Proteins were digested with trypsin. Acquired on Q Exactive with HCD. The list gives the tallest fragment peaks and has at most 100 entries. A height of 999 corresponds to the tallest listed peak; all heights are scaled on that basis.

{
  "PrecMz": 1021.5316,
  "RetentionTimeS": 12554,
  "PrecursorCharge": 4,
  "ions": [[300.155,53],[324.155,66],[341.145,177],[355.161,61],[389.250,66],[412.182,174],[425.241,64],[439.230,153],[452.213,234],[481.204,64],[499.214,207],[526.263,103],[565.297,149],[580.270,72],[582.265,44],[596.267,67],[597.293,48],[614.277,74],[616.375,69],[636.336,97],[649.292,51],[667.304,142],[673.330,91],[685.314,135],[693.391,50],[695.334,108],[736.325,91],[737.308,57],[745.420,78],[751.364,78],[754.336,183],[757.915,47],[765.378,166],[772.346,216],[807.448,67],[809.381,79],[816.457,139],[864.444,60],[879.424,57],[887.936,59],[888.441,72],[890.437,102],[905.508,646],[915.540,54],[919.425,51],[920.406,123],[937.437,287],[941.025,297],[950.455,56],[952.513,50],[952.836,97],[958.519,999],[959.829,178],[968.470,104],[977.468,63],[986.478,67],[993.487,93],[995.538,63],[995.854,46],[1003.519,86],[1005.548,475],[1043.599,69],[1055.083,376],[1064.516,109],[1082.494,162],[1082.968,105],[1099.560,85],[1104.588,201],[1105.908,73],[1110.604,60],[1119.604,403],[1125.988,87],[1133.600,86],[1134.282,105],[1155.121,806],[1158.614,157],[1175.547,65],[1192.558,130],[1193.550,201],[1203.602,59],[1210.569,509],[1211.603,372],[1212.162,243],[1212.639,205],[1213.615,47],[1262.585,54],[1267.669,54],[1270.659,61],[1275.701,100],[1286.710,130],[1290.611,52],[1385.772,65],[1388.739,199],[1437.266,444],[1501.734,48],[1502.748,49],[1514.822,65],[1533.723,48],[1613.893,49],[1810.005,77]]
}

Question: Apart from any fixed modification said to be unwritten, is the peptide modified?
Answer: No.

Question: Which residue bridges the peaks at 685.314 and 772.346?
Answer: The residue matching the gap of 87.032 is serine (S), residue mass 87.032.

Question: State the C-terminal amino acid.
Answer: Arginine (R)

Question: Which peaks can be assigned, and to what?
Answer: y3 (389.250), y5 (616.375), y6 (745.420), y7 (816.457), y10 (1158.614), y11 (1286.710), y12 (1385.772), y12^2 (693.391), y13 (1514.822), y13^2 (757.915), y14 (1613.893), y14^2 (807.448), y16 (1810.005), y16^2 (905.508), y17^2 (941.025), y18^2 (1005.548), y19^2 (1055.083), y20^2 (1119.604), y21^2 (1155.121), y23^2 (1275.701), y25^2 (1388.739), y26^2 (1437.266), y26^3 (958.519), y30^3 (1104.588), y31^3 (1133.600), y35^3 (1270.659), b6 (614.277), b7 (685.314), b8 (772.346), b10 (968.470), b12 (1210.569), b15 (1533.723), y20-H2O^2 (1110.604), b6-H2O (596.267), b7-H2O (667.304), b8-H2O (754.336), b10-H2O (950.455), b12-H2O (1192.558), b12-NH3 (1193.550), b13-NH3 (1290.611), internal AEV (300.155), internal PPE (324.155), internal PNE (341.145), internal PEQ (355.161), internal PNEA (412.182), internal PVVE (425.241), internal PVNQ (439.230), internal QPPE (452.213), internal PNEAS (499.214), internal PPEQI (565.297), internal PPEQIA (636.336)

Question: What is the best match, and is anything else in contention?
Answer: SSVPNEASPVNQPPEQIAEVEAPVVEVKDQVAEQVTLR
Confidence in the match: almost certain, 99%

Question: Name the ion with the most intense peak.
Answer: Ion: y26^3. m/z: 958.519. Corresponds to the last 26 residues (PPEQIAEVEAPVVEVKDQVAEQVTLR), charge 3+.